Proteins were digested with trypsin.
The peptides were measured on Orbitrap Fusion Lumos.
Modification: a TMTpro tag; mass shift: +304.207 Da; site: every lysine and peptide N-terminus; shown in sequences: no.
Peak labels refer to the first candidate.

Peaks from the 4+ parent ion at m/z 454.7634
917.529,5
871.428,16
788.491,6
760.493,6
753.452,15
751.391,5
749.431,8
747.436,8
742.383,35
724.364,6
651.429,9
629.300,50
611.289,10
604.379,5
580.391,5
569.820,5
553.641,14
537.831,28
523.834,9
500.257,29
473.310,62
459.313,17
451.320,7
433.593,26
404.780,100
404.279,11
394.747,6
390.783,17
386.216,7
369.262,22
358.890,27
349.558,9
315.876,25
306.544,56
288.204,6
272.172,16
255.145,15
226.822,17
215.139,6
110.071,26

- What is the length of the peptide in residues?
  It has 10 residues.

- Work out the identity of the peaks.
  272.172,y2
386.216,y3
500.257,y4
629.300,y5
742.383,y6
871.428,y7
369.262,b1++
404.780,b2++
473.310,b3++
315.876,b3+++
537.831,b4++
358.890,b4+++
255.145,y2-NH3
611.289,y5-H2O
110.071,imm H

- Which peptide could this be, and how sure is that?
  - KAHQ[Deamidated]IENNPR (confidence 99%)

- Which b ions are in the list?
  b1, b2, b3 and b4.

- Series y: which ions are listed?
  y2, y3, y4, y5, y6 and y7.